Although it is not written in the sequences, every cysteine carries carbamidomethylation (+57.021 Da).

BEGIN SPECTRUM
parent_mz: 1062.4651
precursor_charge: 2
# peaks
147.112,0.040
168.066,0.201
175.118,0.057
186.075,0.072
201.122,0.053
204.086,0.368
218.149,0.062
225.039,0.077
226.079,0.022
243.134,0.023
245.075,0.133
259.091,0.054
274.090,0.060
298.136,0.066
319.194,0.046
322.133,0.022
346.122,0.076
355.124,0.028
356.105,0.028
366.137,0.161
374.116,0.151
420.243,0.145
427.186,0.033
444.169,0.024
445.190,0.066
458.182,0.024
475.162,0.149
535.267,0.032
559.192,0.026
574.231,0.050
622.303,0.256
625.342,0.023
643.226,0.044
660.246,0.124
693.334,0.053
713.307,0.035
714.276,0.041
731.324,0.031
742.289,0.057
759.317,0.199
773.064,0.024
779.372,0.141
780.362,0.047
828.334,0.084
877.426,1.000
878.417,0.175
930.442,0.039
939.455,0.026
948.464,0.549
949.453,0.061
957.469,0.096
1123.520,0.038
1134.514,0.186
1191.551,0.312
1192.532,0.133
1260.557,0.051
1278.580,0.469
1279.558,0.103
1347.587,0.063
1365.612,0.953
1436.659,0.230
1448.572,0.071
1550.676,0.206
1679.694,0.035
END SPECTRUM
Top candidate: VTDEENASSGADAPSASDTTAK
Certainty: 0.99
Modified residues: none; Formula: C83H134N24O41; Intensity explained: 72%; Bonds covered: 18 of 21; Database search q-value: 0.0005; Species: Mus musculus; Residues the ladder does not order: V1-T2, D3-E4, A11-D12
Peaks accounted for: 147.112 (y1), 218.149 (y2), 319.194 (y3), 420.243 (y4), 535.267 (y5), 622.303 (y6), 693.334 (y7), 780.362 (y8), 877.426 (y9), 948.464 (y10), 1134.514 (y12), 1191.551 (y13), 1278.580 (y14), 1365.612 (y15), 1436.659 (y16), 1550.676 (y17), 1679.694 (y18), 201.122 (b2), 445.190 (b4), 574.231 (b5), 759.317 (b7), 930.442 (y10-H2O), 1260.557 (y14-H2O), 1347.587 (y15-H2O), 298.136 (b3-H2O), 427.186 (b4-H2O), 742.289 (b7-NH3), 828.334 (b8-H2O), 245.075 (int(DE)), 259.091 (int(EE)), 346.122 (int(TDE)), 356.105 (int(DEE-H2O)), 374.116 (int(DEE)), 444.169 (int(EENA)), 475.162 (int(TDEE))

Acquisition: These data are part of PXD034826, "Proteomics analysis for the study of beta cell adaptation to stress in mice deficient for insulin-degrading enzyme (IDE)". Sample from Mus musculus. Conditions of this sample: strain: NOD; material: pancreatic islets. Proteins were cut into peptides with trypsin. The mass spectrometer used for acquisition was timsTOF. Processing: isotope clusters collapsed and converted to charge 1; other peaks left as measured.